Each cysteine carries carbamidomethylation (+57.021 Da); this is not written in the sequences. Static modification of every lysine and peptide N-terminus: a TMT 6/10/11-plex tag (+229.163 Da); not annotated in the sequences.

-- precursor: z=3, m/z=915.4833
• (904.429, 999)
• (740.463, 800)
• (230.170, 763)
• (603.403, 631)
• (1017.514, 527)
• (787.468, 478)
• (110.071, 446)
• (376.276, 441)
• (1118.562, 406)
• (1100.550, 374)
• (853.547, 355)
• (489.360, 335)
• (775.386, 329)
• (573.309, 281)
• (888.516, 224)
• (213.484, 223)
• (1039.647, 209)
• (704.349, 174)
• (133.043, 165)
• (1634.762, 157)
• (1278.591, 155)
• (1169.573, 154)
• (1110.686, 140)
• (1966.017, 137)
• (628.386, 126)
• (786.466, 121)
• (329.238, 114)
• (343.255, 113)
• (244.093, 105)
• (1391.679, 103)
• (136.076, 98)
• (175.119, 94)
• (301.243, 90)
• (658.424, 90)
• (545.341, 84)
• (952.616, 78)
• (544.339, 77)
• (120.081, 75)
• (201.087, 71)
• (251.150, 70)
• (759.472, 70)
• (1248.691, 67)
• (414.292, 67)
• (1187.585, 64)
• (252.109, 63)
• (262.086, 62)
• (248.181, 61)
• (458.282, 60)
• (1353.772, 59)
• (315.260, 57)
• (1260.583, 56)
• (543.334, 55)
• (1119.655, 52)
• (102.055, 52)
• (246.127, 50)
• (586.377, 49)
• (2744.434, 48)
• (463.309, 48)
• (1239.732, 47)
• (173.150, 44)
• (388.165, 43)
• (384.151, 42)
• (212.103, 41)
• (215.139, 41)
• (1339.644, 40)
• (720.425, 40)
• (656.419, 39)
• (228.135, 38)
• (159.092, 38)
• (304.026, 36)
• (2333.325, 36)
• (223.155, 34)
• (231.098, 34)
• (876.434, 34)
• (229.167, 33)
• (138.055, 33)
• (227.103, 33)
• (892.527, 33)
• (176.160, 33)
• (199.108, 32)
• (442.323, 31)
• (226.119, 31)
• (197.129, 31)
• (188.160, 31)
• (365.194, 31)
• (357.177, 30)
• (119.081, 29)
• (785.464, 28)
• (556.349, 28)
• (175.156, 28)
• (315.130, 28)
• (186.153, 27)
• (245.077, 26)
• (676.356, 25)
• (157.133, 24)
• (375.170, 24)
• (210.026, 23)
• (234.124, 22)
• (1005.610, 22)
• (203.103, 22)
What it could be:
1. VEDMAELTCLNEASVLHNLK - 0.99
Precursor error: -0.4 ppm; Order taken from the database: none
Fragment annotation:
102.055	imm E
110.071	imm H
133.043	imm C(cam)
197.129	int. LT-H2O
201.087	int. AE
215.139	int. LT
223.155	int. LH-CO
228.135	int. LN
230.170	cleaved tag
244.093	int. NE
245.077	int. ED
251.150	int. LH
252.109	int. HN
262.086	int. TC
301.243	a1
315.130	int. NEA
329.238	b1
357.177	int. LNE
365.194	int. LHN
375.170	int. LTC
376.276	y1
388.165	int. CLN
458.282	b2
489.360	y2
573.309	b3
586.377	y3-NH3
603.403	y3
676.356	a4
704.349	b4
740.463	y4
775.386	b5
853.547	y5
876.434	a6
904.429	b6
952.616	y6
1017.514	b7
1039.647	y7
1100.550	b8-H2O
1110.686	y8
1118.562	b8
1239.732	y9
1260.583	b9-H2O
1278.591	b9
1353.772	y10
1391.679	b10
1634.762	b12
2744.434	prec

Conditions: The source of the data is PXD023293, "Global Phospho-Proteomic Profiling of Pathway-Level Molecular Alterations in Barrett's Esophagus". Organism(s): Homo sapiens. Experimental condition: material: esophageal biopsy; multiplexed: Barrett's esophagus, paired adjacent normal and non-Barrett's control biopsies. Protease used: trypsin. Measurements were performed with Q Exactive HF-X as the instrument. These are deconvoluted peaks, so an ion of higher charge, the precursor included, can appear at its 1+ m/z.